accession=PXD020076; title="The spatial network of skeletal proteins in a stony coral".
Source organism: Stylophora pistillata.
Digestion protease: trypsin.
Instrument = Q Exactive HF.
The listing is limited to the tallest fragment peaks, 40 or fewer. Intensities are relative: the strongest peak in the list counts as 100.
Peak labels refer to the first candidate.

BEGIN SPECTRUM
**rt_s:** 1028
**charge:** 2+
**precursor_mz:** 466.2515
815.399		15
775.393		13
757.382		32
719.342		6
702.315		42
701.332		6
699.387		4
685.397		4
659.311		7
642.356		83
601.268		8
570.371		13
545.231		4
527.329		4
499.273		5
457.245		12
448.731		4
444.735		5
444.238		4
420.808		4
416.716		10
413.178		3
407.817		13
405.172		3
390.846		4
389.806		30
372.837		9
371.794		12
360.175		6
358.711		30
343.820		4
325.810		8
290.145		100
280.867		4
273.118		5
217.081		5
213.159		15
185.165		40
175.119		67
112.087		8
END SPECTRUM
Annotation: R-NH3 immonium 112.087, y1+ 175.119, a2+ 185.165, b2+ 213.159, y2-NH3+ 273.118, y2+ 290.145, y6++ 360.175, y3+ 405.172, y7++ 416.716, prec-H2O++ 457.245, b5+ 527.329, y5-NH3+ 601.268, b6+ 642.356, y6-H2O+ 701.332, y6-NH3+ 702.315, y6+ 719.342, b7+ 757.382, y7-NH3+ 815.399
Likeliest peptide: VLTGRN[Deamidated]DR - very strong, 99%
Molecular formula: C37H66N14O14
Calculated monoisotopic mass: 930.4883 Da
Precursor error: +0.2 ppm
Bond coverage: 5 of 7
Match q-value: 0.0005
From protein: Matrilin-3 (MATN3, A0A2B4SV97)
Protein's organism: Stylophora pistillata